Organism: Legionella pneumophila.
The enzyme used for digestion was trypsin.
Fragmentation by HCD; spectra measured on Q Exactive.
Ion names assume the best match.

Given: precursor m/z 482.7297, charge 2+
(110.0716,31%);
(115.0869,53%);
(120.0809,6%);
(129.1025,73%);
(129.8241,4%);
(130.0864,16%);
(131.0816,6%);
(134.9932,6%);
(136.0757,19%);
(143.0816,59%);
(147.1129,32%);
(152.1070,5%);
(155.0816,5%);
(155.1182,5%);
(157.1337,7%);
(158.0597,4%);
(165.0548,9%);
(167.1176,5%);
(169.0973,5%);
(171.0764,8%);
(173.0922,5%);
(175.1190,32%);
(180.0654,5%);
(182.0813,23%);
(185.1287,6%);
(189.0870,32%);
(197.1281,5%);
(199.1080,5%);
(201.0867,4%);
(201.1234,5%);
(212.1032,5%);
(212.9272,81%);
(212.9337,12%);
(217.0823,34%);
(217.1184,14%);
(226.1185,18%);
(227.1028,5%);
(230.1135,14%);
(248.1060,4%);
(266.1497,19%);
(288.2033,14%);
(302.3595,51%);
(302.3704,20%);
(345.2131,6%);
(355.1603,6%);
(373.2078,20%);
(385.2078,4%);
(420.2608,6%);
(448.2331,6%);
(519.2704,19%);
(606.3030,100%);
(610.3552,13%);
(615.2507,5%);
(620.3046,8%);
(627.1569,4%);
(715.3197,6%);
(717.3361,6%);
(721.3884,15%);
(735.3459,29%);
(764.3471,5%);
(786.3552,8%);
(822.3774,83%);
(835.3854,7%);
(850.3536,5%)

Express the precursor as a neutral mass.
Applying (m/z − 1.00728) × 2 yields 963.445 Da.

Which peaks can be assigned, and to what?
115.0869 (a2) | 143.0816 (b2) | 175.1190 (y1) | 212.1032 (b3-H2O) | 230.1135 (b3) | 288.2033 (y2) | 448.2331 (y3) | 519.2704 (y4) | 606.3030 (y5) | 717.3361 (y6-H2O) | 735.3459 (y6) | 822.3774 (y7)

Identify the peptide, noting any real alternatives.
AASESAC[+57.0215]IR 99%

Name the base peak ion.
Ion: y5. m/z: 606.3030. Corresponds to the last 5 residues (SACIR), charge 1+.

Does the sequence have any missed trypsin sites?
None were missed.